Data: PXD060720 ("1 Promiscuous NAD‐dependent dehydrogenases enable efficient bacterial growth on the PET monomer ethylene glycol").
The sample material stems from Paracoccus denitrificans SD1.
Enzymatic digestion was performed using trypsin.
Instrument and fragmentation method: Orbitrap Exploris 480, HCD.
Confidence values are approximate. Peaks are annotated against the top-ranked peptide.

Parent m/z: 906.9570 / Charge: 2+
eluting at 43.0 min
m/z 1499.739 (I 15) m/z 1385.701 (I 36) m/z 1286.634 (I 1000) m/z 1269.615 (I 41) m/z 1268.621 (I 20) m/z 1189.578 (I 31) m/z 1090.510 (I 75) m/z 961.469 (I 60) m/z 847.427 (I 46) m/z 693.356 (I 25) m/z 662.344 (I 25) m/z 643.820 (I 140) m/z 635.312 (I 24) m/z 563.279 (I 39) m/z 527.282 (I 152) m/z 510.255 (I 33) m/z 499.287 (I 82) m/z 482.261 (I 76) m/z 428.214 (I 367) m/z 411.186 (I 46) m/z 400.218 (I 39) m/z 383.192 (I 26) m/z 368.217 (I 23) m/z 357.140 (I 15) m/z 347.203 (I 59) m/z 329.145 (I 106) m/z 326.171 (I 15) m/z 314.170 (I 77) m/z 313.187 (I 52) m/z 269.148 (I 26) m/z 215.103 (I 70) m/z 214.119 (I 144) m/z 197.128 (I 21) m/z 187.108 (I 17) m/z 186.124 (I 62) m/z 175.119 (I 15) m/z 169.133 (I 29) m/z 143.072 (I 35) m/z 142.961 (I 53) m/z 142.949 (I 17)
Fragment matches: 175.119 = y1 | 347.203 = y3 | 563.279 = y5 | 662.344 = y6 | 847.427 = y8 | 961.469 = y9 | 1090.510 = y10 | 1189.578 = y11 | 1286.634 = y12 | 643.820 = y12²⁺ | 1385.701 = y13 | 693.356 = y13²⁺ | 1499.739 = y14 | 215.103 = b2 | 314.170 = b3 | 428.214 = b4 | 527.282 = b5 | 1268.621 = y12-H2O | 1269.615 = y12-NH3 | 635.312 = y12-NH3²⁺ | 411.186 = b4-NH3 | 510.255 = b5-NH3 | 187.108 = a2 | 400.218 = a4 | 499.287 = a5 | 169.133 = internal VP-CO | 186.124 = internal VN-CO | 197.128 = internal VP | 214.119 = internal VN | 313.187 = internal VNV | 326.171 = internal PVE | 329.145 = internal DVN
Candidate sequences:
- VDVNVPVENGQVTDATR (very high)
Elemental formula: C75H125N23O29 | Calculated mass: 1811.9014 Da | Intensity explained: 92% | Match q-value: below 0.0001 | Source protein: Phosphoglycerate kinase (pgk, A1B3B8) | Residues: 21-37 | Neutral mass: 1811.899 Da